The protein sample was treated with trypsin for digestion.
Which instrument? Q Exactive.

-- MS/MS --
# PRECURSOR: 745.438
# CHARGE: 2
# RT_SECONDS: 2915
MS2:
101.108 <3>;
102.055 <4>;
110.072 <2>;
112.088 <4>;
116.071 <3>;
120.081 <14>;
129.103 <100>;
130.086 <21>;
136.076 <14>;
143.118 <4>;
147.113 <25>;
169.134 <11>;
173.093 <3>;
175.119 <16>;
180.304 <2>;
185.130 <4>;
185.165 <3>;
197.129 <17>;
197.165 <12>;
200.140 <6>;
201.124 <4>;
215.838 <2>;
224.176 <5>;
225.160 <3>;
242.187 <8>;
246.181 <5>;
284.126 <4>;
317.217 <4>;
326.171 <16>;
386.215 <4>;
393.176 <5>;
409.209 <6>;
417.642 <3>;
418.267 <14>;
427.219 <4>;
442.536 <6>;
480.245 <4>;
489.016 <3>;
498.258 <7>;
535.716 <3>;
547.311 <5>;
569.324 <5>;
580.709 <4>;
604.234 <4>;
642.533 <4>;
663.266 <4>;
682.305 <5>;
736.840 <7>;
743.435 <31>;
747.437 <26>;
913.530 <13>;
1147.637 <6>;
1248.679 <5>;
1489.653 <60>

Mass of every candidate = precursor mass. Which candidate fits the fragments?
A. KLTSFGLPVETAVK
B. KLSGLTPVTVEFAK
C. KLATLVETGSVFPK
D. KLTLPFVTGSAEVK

Answer: A (KLTSFGLPVETAVK).

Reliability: very high, 99%
Assignments:
| m/z | ion |
|---|---|
| 101.108 | a1 |
| 102.055 | imm E |
| 120.081 | imm F |
| 129.103 | y1-H2O |
| 130.086 | y1-NH3 |
| 147.113 | y1 |
| 224.176 | b2-H2O |
| 225.160 | b2-NH3 |
| 242.187 | b2 |
| 246.181 | y2 |
| 317.217 | y3 |
| 326.171 | internal-PVE |
| 393.176 | internal-TSFG |
| 418.267 | y4 |
| 427.219 | internal-PVET |
| 498.258 | internal-PVETA |
| 547.311 | y5 |
| 743.435 | y7 |
| 747.437 | b7 |
| 913.530 | y9 |
| 1147.637 | y11 |
| 1248.679 | y12 |